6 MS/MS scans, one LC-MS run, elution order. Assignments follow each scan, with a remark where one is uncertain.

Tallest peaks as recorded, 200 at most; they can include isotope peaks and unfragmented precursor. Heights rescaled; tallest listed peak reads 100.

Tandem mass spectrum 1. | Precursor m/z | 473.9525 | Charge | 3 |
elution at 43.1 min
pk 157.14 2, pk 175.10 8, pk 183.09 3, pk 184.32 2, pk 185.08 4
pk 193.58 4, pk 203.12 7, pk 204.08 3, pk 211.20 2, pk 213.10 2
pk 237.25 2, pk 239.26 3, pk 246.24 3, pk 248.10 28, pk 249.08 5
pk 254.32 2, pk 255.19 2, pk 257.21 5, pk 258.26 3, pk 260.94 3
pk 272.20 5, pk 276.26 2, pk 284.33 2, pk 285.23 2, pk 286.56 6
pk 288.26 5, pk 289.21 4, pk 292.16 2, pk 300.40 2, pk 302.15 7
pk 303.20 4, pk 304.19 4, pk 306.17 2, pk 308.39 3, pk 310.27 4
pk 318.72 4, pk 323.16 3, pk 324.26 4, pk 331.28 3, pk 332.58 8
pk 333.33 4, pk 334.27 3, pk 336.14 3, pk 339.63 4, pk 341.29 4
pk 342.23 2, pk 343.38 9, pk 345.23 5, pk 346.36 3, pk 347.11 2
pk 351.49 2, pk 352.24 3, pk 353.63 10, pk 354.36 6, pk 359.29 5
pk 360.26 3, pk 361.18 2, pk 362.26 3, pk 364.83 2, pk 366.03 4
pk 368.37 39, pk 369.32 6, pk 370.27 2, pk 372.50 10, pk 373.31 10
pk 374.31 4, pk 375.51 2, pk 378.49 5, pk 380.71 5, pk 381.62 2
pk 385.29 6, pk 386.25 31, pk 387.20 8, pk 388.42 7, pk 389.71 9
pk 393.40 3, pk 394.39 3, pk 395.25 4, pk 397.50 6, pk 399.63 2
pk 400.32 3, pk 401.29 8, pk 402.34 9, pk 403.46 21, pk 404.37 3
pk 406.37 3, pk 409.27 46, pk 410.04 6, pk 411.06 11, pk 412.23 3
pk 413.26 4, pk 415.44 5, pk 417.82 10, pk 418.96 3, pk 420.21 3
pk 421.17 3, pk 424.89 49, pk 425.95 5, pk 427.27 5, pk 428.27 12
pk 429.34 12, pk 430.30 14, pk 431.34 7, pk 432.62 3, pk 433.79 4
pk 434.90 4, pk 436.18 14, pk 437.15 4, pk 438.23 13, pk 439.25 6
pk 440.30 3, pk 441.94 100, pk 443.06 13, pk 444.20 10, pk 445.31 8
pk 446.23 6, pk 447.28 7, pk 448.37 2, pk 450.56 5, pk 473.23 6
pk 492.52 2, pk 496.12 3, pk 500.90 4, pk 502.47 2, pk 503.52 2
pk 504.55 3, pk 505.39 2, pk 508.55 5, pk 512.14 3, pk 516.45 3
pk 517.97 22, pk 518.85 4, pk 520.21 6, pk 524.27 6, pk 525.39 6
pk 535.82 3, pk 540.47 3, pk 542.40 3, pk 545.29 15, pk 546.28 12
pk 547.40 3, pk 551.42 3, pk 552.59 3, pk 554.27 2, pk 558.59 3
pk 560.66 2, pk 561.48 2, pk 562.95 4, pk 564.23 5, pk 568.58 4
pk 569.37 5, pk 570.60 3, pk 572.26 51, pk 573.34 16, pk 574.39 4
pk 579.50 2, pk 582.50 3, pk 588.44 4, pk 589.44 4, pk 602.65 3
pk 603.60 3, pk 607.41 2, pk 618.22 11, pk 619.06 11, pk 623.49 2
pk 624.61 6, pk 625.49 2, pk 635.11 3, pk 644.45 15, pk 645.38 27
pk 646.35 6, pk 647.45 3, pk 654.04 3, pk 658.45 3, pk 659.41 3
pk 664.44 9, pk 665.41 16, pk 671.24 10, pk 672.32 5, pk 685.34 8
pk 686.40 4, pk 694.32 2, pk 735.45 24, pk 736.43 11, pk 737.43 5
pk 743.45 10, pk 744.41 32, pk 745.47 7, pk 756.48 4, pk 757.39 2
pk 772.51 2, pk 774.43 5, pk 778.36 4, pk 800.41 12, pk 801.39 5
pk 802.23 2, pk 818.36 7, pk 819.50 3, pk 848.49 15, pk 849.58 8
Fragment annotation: 175.10 y1 | 386.25 y3 | 572.26 y5 | 685.34 y6 | 343.38 y6^2 | 441.94 y12^3 | 185.08 b2 | 438.23 b4 | 664.44 b6 | 735.45 b7 | 368.37 b7^2 | 848.49 b8 | 424.89 b8^2 | 517.97 b10^2 | 387.20 y3 iso1 | 573.34 y5 iso1 | 686.40 y6 iso1 | 736.43 b7 iso1 | 849.58 b8 iso1
Suggested sequence: PSRPIIAIVSPNR
Match probability: 99%
Next best: -
Matched intensity: 30%
Protein: Pantothenate kinase subunit (TCDM_08600, V5D802)
Protein positions: 608-620
Neutral mass: 1418.836 Da
Stretches of unproven order: R3-P4, V9-S10, P11-N12

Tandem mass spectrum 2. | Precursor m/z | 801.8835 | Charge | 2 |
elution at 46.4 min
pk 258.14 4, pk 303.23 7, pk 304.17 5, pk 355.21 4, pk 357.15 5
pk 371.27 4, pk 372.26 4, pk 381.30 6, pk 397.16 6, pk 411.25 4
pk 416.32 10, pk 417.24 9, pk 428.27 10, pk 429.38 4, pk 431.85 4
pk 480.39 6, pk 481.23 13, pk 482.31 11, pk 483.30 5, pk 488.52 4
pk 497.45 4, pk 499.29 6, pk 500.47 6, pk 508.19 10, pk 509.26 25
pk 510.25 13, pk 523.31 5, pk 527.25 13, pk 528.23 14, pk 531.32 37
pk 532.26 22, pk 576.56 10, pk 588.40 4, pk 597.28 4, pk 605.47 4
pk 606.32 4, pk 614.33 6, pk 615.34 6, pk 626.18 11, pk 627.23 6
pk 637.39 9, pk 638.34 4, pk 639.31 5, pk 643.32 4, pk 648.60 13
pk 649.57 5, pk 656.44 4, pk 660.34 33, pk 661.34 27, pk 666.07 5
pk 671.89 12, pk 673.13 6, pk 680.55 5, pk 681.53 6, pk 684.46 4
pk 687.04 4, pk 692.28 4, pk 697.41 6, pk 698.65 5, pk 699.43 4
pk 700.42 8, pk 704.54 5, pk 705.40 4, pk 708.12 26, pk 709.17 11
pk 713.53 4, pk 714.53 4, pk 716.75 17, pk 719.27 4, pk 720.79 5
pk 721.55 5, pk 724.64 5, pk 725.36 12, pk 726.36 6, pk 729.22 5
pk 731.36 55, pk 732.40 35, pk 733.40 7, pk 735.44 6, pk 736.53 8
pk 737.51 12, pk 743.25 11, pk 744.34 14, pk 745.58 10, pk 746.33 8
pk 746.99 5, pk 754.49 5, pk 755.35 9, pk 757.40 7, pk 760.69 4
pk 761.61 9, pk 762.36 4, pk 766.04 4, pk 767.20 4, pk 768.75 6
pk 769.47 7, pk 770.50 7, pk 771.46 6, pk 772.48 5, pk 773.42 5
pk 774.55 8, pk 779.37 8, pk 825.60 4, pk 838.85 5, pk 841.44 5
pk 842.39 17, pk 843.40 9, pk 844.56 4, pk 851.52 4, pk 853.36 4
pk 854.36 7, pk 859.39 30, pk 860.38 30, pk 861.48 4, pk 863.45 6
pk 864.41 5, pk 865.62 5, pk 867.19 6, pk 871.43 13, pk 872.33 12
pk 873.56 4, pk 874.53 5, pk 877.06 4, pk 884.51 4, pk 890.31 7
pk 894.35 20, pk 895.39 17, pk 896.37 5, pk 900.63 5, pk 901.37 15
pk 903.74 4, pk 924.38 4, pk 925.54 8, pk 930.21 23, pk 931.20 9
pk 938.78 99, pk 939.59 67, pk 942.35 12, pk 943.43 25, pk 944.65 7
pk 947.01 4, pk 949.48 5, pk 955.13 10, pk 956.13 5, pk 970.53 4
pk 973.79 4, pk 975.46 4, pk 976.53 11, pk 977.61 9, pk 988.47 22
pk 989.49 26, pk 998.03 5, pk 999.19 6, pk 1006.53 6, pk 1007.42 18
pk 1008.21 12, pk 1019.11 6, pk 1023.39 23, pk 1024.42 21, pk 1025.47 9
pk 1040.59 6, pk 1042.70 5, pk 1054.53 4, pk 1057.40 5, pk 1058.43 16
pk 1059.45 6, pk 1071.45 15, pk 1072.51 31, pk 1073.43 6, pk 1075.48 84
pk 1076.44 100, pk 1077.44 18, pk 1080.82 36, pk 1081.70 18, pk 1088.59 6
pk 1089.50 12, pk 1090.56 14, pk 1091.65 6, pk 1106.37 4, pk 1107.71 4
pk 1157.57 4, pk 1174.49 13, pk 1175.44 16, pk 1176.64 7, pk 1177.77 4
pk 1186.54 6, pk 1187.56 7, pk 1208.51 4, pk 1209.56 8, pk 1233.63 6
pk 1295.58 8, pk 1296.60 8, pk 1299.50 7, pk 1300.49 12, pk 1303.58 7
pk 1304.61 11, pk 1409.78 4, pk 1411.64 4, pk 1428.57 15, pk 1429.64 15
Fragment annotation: 303.23 y2 | 416.32 y3 | 531.32 y4 | 660.34 y5 | 731.36 y6 | 860.38 y7 | 989.49 y8 | 1076.44 y9 | 1175.44 y10 | 1304.61 y11 | 428.27 b4 | 527.25 b5 | 614.33 b6 | 743.25 b7 | 943.43 b9 | 1072.51 b10 | 1187.56 b11 | 1300.49 b12 | 1428.57 b13 | 643.32 y5-NH3 | 842.39 y7-H2O | 1058.43 y9-H2O | 1157.57 y10-H2O | 411.25 b4-NH3 | 509.26 b5-H2O | 597.28 b6-NH3 | 725.36 b7-H2O | 854.36 b8-H2O | 1054.53 b10-H2O | 1411.64 b13-NH3 | 499.29 a5 | 861.48 y7 iso1 | 1073.43 b10 iso1 | 1077.44 y9 iso1 | 1176.64 y10 iso1 | 1429.64 b13 iso1
Suggested sequence: GLQEVSEQ[Deamidated]AEDLQR
Match probability: 85%
Next best: GLQEVSEQAEDLQ[Deamidated]R, 5%
Too few site-determining ions to place the modification firmly.
Matched intensity: 28%
Neutral mass: 1601.752 Da
Stretches of unproven order: G1-Q3

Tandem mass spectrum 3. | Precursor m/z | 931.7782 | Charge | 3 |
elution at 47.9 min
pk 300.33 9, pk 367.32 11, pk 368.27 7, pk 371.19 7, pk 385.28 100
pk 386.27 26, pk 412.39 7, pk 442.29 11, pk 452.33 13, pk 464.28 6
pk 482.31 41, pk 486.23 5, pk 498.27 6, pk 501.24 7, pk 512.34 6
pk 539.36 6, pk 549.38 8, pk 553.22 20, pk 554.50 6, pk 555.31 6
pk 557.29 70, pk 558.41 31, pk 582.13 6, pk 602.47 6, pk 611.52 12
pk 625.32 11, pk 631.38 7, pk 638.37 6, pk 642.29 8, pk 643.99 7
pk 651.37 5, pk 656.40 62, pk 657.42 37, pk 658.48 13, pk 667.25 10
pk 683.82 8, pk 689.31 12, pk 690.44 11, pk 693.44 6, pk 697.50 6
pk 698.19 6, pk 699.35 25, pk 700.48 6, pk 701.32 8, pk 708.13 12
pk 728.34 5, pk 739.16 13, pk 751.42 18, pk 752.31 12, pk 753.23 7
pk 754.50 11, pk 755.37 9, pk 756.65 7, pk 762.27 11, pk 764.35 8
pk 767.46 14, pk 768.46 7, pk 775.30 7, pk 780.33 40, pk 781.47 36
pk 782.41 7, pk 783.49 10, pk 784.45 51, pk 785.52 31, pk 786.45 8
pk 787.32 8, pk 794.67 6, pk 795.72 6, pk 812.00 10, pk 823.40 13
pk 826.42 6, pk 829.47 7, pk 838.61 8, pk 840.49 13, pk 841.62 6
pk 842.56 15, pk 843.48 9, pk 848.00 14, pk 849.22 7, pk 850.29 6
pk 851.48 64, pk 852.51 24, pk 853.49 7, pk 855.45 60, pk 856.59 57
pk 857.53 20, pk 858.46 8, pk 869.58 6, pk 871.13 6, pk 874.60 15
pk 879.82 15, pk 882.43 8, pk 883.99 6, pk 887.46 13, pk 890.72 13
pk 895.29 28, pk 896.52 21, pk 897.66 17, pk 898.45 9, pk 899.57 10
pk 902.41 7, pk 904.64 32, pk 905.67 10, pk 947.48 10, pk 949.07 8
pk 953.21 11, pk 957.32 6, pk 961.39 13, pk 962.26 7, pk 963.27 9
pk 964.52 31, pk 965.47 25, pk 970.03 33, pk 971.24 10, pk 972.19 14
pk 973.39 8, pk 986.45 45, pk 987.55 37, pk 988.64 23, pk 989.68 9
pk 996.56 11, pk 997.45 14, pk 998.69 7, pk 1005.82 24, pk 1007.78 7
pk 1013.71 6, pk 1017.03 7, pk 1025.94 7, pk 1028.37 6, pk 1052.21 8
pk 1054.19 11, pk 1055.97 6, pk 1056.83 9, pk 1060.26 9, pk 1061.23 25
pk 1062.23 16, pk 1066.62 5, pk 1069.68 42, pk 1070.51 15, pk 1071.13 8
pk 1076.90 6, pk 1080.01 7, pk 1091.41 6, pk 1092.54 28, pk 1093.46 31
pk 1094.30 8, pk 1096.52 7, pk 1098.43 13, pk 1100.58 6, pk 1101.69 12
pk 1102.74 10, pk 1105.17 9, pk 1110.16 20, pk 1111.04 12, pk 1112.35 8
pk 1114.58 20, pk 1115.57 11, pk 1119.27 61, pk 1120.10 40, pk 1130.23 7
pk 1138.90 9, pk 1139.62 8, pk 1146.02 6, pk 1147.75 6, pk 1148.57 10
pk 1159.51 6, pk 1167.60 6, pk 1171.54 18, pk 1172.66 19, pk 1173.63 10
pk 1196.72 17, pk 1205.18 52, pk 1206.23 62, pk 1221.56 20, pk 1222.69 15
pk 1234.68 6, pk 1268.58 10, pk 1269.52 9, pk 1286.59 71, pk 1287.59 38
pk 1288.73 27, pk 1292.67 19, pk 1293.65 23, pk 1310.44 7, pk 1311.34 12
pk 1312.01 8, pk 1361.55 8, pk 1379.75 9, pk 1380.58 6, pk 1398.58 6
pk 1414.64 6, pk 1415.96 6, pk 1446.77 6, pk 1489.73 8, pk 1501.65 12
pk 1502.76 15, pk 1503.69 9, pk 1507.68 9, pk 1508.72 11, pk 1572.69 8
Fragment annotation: 385.28 y3 | 557.29 y5 | 656.40 y6 | 784.45 y7 | 855.45 y8 | 986.45 y9 | 1114.58 y10 | 1171.54 y11 | 1286.59 y12 | 1414.64 y13 | 1501.65 y14 | 751.42 y14^2 | 1572.69 y15 | 787.32 y15^2 | 972.19 y18^2 | 667.25 b6 | 780.33 b7 | 964.52 b9 | 1092.54 b10 | 1221.56 b11 | 611.52 b11^2 | 1292.67 b12 | 1507.68 b14 | 754.50 b14^2 | 812.00 b15^2 | 840.49 b16^2 | 904.64 b17^2 | 970.03 b18^2 | 1069.68 b20^2 | 1119.27 b21^2 | 1205.18 b23^2 | 638.37 y6-H2O | 1096.52 y10-H2O | 1268.58 y12-H2O | 947.48 b9-NH3 | 1489.73 b14-H2O | 823.40 a8 | 851.48 y16^2 or b8 | 386.27 y3 iso1 | 558.41 y5 iso1 | 785.52 y7 iso1 | 1115.57 y10 iso1 | 1222.69 b11 iso1 | 1269.52 y12-H2O iso1 | 1287.59 y12 iso1
Suggested sequence: GSHEQQIALQEASQN[Deamidated]GQMAQVGDPLR
Match probability: 95%
Next best: -
Matched intensity: 41%
Protein: C2 domain-containing protein (TCDM_11424, V5B4V3)
Protein positions: 443-468
Neutral mass: 2792.313 Da
Stretches of unproven order: G1-Q6, G22-D23, P24-R26

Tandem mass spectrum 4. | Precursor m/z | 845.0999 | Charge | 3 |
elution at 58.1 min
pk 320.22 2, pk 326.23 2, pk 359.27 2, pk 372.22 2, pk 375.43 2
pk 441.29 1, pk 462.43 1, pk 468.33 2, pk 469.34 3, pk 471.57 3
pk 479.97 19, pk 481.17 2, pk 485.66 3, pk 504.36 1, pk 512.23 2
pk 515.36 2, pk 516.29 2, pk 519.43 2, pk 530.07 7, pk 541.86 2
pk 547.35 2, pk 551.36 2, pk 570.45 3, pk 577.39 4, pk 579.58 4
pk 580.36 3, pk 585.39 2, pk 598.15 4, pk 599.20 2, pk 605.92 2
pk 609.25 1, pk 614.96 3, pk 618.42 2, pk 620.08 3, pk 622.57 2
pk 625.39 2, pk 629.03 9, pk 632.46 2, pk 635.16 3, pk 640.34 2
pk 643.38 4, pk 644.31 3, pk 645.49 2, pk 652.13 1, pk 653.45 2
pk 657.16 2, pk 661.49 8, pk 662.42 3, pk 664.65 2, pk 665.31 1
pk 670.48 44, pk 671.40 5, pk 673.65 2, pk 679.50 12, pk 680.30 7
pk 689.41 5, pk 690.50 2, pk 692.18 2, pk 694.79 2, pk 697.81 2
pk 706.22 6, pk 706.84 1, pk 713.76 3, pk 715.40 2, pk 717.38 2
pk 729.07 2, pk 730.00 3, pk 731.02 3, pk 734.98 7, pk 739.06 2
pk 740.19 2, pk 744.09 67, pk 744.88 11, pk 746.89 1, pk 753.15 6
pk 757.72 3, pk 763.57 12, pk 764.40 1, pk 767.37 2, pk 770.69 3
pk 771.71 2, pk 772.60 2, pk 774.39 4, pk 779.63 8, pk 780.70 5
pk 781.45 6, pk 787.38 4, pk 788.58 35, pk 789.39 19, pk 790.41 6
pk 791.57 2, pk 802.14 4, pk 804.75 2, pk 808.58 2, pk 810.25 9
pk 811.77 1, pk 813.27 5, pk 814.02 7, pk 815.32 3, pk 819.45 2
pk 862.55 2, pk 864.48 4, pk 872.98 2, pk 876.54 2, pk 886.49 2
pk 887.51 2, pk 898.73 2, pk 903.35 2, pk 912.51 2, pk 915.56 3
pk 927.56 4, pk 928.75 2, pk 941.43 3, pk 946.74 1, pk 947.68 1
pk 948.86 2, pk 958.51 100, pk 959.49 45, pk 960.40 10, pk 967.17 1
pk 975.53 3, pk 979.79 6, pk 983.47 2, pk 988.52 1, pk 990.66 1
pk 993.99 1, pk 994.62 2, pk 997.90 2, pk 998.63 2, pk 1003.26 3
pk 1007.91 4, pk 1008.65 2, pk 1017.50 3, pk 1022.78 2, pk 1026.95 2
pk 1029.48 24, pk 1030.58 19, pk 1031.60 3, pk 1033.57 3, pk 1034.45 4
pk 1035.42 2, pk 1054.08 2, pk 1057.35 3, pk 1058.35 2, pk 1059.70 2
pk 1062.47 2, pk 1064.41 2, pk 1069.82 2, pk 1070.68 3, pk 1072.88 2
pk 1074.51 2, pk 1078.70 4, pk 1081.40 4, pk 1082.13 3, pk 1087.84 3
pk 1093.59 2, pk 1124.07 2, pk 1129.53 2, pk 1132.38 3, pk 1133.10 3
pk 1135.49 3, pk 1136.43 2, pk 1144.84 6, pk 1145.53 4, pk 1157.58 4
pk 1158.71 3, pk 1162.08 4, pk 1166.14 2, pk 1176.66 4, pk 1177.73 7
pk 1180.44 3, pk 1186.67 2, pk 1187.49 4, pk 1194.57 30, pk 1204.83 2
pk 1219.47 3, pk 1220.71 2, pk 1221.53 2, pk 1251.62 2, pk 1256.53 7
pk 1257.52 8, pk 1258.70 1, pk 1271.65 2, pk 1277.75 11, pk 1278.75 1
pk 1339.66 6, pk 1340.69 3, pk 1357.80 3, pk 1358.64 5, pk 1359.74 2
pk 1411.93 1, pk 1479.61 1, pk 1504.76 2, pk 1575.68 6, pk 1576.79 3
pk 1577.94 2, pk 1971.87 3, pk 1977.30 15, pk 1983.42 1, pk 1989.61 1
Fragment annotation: 577.39 y5 | 958.51 y9 | 479.97 y9^2 | 1176.66 y11 | 1277.75 y12 | 1157.58 b11 | 1256.53 b12 | 629.03 b12^2 | 1357.80 b13 | 679.50 b13^2 | 1575.68 b15 | 788.58 b15^2 | 1194.57 b23^2 | 512.23 b5-H2O | 670.48 b13-H2O^2 | 744.09 b14-H2O^2 | 1029.48 y10 or b20^2 | 959.49 y9 iso1 | 1158.71 b11 iso1 | 1278.75 y12 iso1 | 1576.79 b15 iso1
Suggested sequence: [Acetyl]-VETGTMKPGDVVTFAPANVTTEVK
Match probability: 85%
Next best: something unlisted, 15%
Matched intensity: 44%
Protein: Elongation factor 1-alpha (Ef-1-alpha) (TCDM_04654, V5DGZ5)
Protein positions: 255-278
Neutral mass: 2532.278 Da
Stretches of unproven order: V1-V11, F14-A15, P16-V19, T20-V23

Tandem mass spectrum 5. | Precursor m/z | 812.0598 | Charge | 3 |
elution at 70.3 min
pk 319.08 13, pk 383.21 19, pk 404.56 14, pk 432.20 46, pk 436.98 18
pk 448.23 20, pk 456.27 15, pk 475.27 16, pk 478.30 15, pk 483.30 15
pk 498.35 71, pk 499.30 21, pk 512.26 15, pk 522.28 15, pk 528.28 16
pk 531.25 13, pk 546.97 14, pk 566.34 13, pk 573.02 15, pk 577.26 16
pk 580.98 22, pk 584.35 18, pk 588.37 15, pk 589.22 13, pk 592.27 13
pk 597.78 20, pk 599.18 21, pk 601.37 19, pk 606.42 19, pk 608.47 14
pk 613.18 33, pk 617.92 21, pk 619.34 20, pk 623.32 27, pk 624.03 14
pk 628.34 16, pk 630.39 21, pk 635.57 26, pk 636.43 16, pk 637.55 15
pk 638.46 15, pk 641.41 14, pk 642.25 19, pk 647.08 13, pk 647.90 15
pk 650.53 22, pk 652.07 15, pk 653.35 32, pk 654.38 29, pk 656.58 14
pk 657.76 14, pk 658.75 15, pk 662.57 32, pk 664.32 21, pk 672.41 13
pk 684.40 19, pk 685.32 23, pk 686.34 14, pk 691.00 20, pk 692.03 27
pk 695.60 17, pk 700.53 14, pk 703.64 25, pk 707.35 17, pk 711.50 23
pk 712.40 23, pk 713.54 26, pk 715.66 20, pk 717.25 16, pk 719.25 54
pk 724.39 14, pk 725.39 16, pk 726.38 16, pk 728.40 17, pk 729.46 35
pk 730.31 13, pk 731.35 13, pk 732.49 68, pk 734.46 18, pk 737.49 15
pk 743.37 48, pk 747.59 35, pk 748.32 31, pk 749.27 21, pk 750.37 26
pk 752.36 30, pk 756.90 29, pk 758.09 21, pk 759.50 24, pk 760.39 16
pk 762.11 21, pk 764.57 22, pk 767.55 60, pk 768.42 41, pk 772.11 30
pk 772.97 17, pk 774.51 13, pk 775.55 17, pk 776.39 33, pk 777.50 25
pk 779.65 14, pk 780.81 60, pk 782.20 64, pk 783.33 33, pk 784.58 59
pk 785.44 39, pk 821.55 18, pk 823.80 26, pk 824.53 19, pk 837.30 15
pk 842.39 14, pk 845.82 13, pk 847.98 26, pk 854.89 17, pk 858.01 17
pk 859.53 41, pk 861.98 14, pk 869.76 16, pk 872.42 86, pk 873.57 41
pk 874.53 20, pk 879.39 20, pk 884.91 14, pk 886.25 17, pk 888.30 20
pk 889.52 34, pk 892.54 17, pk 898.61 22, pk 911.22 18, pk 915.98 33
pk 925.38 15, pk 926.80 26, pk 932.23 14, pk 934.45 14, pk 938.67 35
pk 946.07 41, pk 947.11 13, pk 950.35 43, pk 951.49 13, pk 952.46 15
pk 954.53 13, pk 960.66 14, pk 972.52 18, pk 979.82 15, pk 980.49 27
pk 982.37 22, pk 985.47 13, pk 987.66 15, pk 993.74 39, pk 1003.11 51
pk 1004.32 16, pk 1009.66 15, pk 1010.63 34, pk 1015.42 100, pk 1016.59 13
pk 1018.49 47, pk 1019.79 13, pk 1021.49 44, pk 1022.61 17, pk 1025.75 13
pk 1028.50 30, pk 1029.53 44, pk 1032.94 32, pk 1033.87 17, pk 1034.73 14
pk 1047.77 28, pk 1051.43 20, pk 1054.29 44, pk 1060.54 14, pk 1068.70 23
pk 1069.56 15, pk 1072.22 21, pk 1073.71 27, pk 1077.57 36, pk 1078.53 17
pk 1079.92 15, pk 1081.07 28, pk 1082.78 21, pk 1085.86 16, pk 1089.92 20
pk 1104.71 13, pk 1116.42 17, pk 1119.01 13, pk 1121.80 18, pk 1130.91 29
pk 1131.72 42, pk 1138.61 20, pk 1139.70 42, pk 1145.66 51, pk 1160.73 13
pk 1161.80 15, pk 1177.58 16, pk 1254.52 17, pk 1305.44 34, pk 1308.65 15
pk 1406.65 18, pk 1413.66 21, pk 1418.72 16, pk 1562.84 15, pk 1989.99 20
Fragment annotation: 498.35 y4 | 712.40 y6 | 872.42 y7 | 1028.50 y9 | 743.37 y13^2 | 1081.07 y19^2 | 577.26 b5 | 950.35 b8 | 580.98 b10^2 | 1406.65 b12 | 732.49 b13^2 | 1562.84 b14 | 782.20 b14^2 | 861.98 b15^2 | 499.30 y4 iso1 | 873.57 y7 iso1 | 951.49 b8 iso1
Suggested sequence: LC[Carbamidomethyl]ESSDEEPLFVGVC[Carbamidomethyl]S[Formyl]VPLIR
Match probability: 40%
Next best: something unlisted, 60%
Neutral mass: 2433.158 Da

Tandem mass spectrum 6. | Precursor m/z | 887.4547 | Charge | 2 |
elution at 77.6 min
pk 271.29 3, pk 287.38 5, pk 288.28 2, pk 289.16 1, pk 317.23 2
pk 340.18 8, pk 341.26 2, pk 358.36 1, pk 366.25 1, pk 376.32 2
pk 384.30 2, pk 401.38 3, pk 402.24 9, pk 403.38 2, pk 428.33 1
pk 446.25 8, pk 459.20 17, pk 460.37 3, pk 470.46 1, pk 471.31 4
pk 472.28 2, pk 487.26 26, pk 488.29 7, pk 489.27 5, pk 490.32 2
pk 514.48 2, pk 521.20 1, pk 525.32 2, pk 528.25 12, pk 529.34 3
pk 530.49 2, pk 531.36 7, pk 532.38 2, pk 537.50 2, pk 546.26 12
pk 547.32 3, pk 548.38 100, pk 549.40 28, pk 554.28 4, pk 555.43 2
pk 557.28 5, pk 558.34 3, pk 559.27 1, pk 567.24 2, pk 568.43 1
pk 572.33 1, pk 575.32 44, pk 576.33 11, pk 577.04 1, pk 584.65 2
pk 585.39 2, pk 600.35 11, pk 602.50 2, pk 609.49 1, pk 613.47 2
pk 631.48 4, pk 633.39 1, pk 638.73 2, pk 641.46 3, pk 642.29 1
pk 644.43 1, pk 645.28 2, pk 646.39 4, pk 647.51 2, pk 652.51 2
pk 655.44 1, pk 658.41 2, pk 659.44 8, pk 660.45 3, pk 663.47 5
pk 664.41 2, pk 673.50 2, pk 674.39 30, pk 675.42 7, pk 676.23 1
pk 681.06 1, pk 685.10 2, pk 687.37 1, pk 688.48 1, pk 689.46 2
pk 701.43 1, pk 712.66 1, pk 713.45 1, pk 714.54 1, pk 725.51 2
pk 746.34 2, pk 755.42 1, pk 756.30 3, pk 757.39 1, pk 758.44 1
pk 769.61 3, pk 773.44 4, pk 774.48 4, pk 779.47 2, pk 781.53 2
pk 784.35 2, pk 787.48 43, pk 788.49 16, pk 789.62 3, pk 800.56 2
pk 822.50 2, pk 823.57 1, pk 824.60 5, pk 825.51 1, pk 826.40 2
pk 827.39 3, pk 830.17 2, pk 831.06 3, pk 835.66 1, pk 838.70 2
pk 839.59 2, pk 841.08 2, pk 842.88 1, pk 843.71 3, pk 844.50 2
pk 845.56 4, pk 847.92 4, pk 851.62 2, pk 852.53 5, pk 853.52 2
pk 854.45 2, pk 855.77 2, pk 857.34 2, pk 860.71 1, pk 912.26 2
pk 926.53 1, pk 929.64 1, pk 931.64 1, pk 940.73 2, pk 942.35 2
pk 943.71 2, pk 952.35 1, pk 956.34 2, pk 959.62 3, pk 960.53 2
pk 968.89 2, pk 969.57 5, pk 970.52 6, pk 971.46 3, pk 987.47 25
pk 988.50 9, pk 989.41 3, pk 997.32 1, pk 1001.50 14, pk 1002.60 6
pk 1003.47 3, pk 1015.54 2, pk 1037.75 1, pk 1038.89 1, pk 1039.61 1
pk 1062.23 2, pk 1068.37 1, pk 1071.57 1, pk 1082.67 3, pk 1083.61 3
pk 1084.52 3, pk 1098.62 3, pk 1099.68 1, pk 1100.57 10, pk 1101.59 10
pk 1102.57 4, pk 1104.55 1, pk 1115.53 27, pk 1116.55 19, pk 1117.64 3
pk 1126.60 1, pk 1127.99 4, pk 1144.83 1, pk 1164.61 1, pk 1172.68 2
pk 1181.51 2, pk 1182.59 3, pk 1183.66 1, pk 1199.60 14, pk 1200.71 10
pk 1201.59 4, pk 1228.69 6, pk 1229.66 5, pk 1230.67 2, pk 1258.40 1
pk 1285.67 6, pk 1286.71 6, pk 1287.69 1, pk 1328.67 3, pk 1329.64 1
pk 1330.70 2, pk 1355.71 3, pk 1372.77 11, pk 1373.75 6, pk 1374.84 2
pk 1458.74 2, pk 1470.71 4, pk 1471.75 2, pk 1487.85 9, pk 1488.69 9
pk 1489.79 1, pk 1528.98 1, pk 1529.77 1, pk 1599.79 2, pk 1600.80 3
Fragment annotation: 446.25 y4 | 575.32 y5 | 674.39 y6 | 787.48 y7 | 1001.50 y9 | 1115.53 y10 | 1228.69 y11 | 1285.67 y12 | 1372.77 y13 | 1487.85 y14 | 402.24 b3 | 489.27 b4 | 546.26 b5 | 659.44 b6 | 773.44 b7 | 987.47 b9 | 1100.57 b10 | 1199.60 b11 | 1328.67 b12 | 557.28 y5-H2O | 1098.62 y10-NH3 | 1355.71 y13-NH3 | 1470.71 y14-NH3 | 384.30 b3-H2O | 471.31 b4-H2O | 528.25 b5-H2O | 756.30 b7-NH3 | 969.57 b9-H2O | 970.52 b9-NH3 | 1082.67 b10-H2O | 1182.59 b11-NH3 | 403.38 b3 iso1 | 490.32 b4 iso1 | 529.34 b5-H2O iso1 | 547.32 b5 iso1 | 576.33 y5 iso1 | 660.45 b6 iso1 | 675.42 y6 iso1 | 757.39 b7-NH3 iso1 | 788.49 y7 iso1 | 971.46 b9-NH3 iso1 | 988.50 b9 iso1 | 1002.60 y9 iso1 | 1099.68 y10-NH3 iso1 | 1116.55 y10 iso1 | 1183.66 b11-NH3 iso1 | 1200.71 b11 iso1 | 1229.66 y11 iso1 | 1286.71 y12 iso1 | 1329.64 b12 iso1 | 1373.75 y13 iso1 | 1471.75 y14-NH3 iso1 | 1488.69 y14 iso1
Suggested sequence: [Delta:H(2)C(2)]-LFDSGLNDVLVEEAAR
Match probability: 70%
Next best: something unlisted, 30%
Neutral mass: 1772.895 Da

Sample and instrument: The sample comes from Trypanosoma cruzi Dm28c. Affinity-purified proteins were run into 4–12% NuPAGE gel, silver-stained, excised and digested in-gel with trypsin; peptides were analysed by nano LC-MS/MS on C18 with an Orbitrap (data-dependent CID). The sample: strain: Dm28c; genotype: wild type. Digested with trypsin. Recorded on LTQ Orbitrap XL ETD. Expect fragment mass errors of up to 0.5 m/z.